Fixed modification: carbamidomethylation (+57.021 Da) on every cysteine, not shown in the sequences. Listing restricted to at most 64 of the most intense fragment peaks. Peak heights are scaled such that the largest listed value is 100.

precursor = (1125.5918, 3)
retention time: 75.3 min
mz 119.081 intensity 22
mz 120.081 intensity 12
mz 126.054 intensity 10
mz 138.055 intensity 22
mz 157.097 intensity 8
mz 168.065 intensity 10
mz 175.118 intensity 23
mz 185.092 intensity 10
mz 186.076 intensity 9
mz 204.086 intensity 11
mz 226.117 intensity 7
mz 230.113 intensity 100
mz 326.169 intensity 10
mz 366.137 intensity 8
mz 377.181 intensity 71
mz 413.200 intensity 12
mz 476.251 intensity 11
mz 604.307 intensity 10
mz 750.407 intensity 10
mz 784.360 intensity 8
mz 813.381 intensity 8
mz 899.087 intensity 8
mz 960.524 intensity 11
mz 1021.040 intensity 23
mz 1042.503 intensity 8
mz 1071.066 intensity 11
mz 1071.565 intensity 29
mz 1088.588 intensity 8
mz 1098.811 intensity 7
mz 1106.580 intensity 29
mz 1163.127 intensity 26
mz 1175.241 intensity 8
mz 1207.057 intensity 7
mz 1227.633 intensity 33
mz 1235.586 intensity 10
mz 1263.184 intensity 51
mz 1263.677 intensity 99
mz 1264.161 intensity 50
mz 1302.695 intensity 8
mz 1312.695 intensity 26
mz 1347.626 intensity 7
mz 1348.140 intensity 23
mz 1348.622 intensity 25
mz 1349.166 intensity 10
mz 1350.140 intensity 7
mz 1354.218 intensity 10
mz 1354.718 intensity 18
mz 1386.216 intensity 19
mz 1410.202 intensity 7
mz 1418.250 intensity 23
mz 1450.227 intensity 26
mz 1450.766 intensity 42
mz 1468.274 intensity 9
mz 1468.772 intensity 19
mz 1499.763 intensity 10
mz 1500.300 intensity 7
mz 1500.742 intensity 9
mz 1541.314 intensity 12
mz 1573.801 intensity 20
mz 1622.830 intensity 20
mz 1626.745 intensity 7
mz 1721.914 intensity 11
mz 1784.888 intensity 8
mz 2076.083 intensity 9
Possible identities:
1. TQFVQM(+15.99)VAELATRPQNIETLQNAGVMSLLR (confidence 0.90)
Elemental formula: C145H244N42O46S2
Calculated monoisotopic mass: 3373.7486 Da
Precursor error: +1.5 ppm
Share of listed intensity explained: 55%
Cleavages seen: 14 of 29
Source protein: Sperm-associated antigen 6 (SPAG6, O75602)
Organism: Homo sapiens
Residues the ladder does not order: T1-Q2, T12-E18, T19-L20, N22-L29
Assignments: 230.113 = b2; 1263.677 = y23^2 isotope; 377.181 = b3; 1263.184 = y23^2; 1227.633 = y22^2; 1106.580 = y20^2; 1071.565 = y10-17; 1163.127 = y21^2; 1450.227 = y26^2; 1312.695 = y24^2; 1418.250 = y26-64^2; 175.118 = y1; 1386.216 = y25^2; 1354.718 = y25-64^2 isotope; 120.081 = imm. F; 1071.066 = y19^2; 960.524 = y9; 476.251 = b4; 1499.763 = y27^2; 604.307 = b5; 1354.218 = y25-64^2; 1302.695 = y12; 1088.588 = y10

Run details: Sample species: Homo sapiens. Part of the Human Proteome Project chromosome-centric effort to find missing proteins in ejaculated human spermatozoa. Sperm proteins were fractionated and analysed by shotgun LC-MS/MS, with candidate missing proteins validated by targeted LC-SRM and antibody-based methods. Conditions of this sample: material: ejaculated spermatozoa. Digestion was done with trypsin. Which fragmentation method? HCD.